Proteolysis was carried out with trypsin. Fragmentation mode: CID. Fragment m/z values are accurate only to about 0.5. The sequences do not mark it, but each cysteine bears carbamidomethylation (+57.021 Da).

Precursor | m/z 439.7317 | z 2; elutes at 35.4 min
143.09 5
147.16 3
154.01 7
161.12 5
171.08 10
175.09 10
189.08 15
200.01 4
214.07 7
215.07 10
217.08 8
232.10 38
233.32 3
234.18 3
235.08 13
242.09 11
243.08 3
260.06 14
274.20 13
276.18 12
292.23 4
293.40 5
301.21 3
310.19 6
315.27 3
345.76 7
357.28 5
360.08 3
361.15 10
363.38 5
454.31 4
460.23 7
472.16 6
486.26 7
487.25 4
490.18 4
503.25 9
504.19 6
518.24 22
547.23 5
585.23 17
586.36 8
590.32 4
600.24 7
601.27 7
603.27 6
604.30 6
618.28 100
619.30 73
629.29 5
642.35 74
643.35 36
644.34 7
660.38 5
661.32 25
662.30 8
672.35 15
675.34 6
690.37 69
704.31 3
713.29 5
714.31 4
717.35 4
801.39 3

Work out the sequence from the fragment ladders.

Charge 2+ and m/z 439.7317 put the neutral mass of the precursor at 877.449 Da.

y ladder as read from the C-terminus, with water plus a proton (19.018) as the base:
y1 175.09: +156.07 = R
y2 276.18: +101.09 = T
y4 518.24: +242.06 = a gap that may be E + L/I, or K/Q + N (this step gives no order)
y5 619.30: +101.06 = T
y6 690.37: +71.07 = A
MH+ - last y ion: 188.09 = a gap that may be G + M, or S + T (this step gives no order)

In the b series, reading runs from the N-terminus and begins at a proton (1.007):
b2 189.08: +188.07 = a gap that may be G + M, or S + T (this step gives no order)
b3 260.06: +70.98 = A
b4 361.15: +101.09 = T
b5 490.18: +129.03 = E
b6 603.27: +113.09 = L/I
b7 704.31: +101.04 = T
From the last b ion to the whole peptide (MH+, less water): 156.14 = R

The steps fix (188.07 Da)ATELTR, where a mass stands for residues that they leave open. L = Leu or Ile.

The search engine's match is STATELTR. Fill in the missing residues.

ST accounts for the 188.07 gap (calc. 188.080).
Its calculated mass is 877.451 Da, and the precursor gives 877.449.

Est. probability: 99%
Annotated peaks:
mz,ion
161.12,a2
171.08,b2-H2O
175.09,y1
189.08,b2
232.10,a3
242.09,b3-H2O
260.06,b3
276.18,y2
310.19,y5++
361.15,b4
472.16,b5-H2O
490.18,b5
518.24,y4
585.23,b6-H2O
586.36,b6-H2O isotope
603.27,b6
619.30,y5
672.35,y6-H2O
690.37,y6
704.31,b7